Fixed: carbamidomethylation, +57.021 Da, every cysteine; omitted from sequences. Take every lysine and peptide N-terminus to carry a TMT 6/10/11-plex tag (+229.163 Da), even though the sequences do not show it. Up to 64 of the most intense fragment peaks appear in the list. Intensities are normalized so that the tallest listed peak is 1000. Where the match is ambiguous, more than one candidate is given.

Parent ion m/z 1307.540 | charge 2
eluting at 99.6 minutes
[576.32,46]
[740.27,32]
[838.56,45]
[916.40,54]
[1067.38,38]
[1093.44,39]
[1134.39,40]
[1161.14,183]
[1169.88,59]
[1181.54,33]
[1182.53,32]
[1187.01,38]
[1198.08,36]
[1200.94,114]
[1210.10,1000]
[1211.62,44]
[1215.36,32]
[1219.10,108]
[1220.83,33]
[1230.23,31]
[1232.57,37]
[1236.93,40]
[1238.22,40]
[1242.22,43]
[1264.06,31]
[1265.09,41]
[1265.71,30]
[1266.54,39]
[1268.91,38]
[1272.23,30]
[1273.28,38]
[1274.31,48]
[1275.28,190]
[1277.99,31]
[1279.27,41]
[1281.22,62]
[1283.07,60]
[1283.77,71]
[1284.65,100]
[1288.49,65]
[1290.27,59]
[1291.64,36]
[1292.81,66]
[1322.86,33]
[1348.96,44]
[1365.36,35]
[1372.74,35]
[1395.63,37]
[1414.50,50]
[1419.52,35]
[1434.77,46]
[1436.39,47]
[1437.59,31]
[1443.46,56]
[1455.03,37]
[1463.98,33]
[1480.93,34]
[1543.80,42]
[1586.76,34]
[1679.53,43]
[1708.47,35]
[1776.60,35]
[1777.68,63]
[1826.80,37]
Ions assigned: y(5) 838.56 | y(8) +DLD 1181.54 | b(4) 740.27 | b(8) 1266.54 | b(12) 1776.60
Assignment: S[Phospho]PVFS[Phospho]DEDS[Phospho]DLDFDISK
Assignment confidence: doubtful, 35%
Other candidates: n/a
Precursor neutral mass: 2613.065 Da

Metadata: Sample origin: Homo sapiens. The study examines how short (3 h) amino acid withdrawal remodels the phosphoproteome of cytosolic and nuclear fractions of HEK293T cells. Fractionated samples from fed and starved cells were combined by TMT labelling, enriched for phosphopeptides and split into high-pH fractions. The sample: strain: HEK293T; material: cells; extract: phosphopeptide enrichment (Fe-NTA); fraction: 3. Protease for the digest: trypsin. Mass spectrometer Orbitrap Fusion Lumos, fragmentation CID. Fragment masses are of low resolution, good to about 0.5 m/z.